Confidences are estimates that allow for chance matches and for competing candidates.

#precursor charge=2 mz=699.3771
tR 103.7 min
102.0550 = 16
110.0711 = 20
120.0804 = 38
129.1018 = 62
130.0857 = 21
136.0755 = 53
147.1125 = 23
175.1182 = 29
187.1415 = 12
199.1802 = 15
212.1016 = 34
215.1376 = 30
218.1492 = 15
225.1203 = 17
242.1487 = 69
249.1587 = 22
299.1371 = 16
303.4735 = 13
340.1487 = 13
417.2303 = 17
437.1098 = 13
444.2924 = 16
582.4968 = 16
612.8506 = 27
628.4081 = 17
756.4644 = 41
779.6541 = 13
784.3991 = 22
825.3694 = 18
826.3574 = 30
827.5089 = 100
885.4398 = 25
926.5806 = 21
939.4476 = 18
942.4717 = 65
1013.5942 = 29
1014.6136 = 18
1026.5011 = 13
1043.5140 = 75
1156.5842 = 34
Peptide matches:
1. GAILTGTGEIYFR (0.99)
Mods: none
Chemical formula: C64H100N16O19
Matched intensity: 38%
Bonds covered: 6 of 12
Protein: Oligopeptide ABC transporter (Binding lipoprotein) (BATR1942_03350, A0ABM5LUU7)
Organism: Bacillus atrophaeus
Order not fixed by the main ion series: G1-I3, G8-F12
Ions assigned: [(175.12, "y(1)"), (784.40, "y(6)"), (885.44, "y(7)"), (942.47, "y(8)"), (1043.51, "y(9)"), (1156.58, "y(10)"), (242.15, "b(3)"), (1026.50, "y(9)-NH3"), (102.06, "immonium E"), (120.08, "immonium F"), (136.08, "immonium Y")]
Probably co-isolated: SSPNSVAGALAGVLR/2 at m/z 699.89, with y(4) 444.29, y(6) 628.41, y(8) 756.46, y(9) 827.51, y(10) 926.58

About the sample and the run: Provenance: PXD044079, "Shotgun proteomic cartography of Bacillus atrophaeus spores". The biological source of the sample is Bacillus atrophaeus ATCC 9372. Conditions of this sample: strain: ATCC 9372; material: spores; extract: SDS-PAGE single band, trypsin digest. Digestion protease: trypsin. Instrument = Q Exactive HF.